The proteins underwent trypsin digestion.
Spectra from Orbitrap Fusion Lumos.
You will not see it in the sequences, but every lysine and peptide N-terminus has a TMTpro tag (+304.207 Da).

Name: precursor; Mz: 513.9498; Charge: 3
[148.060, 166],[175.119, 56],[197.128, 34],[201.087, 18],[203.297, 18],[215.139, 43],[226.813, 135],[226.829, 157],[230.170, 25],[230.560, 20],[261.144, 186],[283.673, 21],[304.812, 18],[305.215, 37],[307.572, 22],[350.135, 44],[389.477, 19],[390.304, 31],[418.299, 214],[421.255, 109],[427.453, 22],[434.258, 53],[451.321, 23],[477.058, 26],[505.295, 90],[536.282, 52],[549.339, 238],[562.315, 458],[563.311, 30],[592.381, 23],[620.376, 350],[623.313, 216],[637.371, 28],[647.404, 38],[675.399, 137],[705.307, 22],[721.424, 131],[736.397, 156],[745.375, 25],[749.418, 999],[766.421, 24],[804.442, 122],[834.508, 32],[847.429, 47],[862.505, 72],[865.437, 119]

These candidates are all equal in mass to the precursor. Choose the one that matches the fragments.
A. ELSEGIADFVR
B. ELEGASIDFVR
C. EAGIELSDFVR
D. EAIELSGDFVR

C, i.e. EAGIELSDFVR. Compare the matched b and y ions: 4 for A, 6 for B, 11 for C and 5 for D.

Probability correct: 99%
Peak labels: 175.119: y1; 305.215: intact tag; 350.135: SDF internal; 421.255: y3; 434.258: b1; 505.295: b2; 536.282: y4; 562.315: b3; 623.313: y5; 647.404: a4; 675.399: b4; 736.397: y6; 804.442: b5; 847.429: y7-H2O; 865.437: y7